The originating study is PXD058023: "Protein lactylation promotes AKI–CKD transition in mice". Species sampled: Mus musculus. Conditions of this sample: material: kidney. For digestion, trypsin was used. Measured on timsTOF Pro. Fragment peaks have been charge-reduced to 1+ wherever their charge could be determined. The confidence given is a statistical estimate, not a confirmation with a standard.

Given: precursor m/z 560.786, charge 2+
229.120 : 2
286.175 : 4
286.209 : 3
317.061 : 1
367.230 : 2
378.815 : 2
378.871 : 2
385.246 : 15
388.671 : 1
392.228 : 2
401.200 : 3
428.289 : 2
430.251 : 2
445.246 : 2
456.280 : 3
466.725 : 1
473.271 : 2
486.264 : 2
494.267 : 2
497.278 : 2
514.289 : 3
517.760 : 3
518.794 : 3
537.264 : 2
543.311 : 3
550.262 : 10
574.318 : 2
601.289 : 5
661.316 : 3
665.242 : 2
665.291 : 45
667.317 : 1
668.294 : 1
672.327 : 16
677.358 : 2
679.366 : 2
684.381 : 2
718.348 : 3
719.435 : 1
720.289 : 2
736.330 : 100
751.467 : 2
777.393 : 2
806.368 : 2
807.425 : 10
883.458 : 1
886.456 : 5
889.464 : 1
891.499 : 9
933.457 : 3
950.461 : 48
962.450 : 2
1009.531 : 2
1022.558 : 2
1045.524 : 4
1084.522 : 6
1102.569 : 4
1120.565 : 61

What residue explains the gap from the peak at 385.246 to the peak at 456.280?
Observed difference: 71.034. Matching residue: alanine (A). Residue mass: 71.037.

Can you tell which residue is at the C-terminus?
Arginine, written R.

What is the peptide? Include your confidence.
1. GLK(+86.04)ADLM(+15.99)DR: 90%

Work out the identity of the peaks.
736.330 y6, 1120.565 p, 950.461 y7, 665.291 y5, 672.327 y6-CH4SO, 385.246 b3, 550.262 y4, 601.289 y5-CH4SO, 886.456 y7-CH4SO, 1045.524 y8-H2O, 286.175 int. K(+86.04)A, 401.200 int. K(+86.04)AD, 456.280 b4, 514.289 int. LK(+86.04)AD, 229.120 int. DL, 367.230 b3-H2O, 428.289 a4, 684.381 b6, 486.264 y4-CH4SO, 466.725 y7-H2O 2+

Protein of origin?
Heterogeneous nuclear ribonucleoprotein U (Hnrnpu, Q8VEK3), residues 29 to 37.

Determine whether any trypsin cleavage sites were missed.
No missed cleavages.

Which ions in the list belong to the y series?
y4, y5, y6 and y7.

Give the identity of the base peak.
You are looking at y6 at m/z 736.330, which corresponds to the last 6 residues (ADLMDR), charge 1+.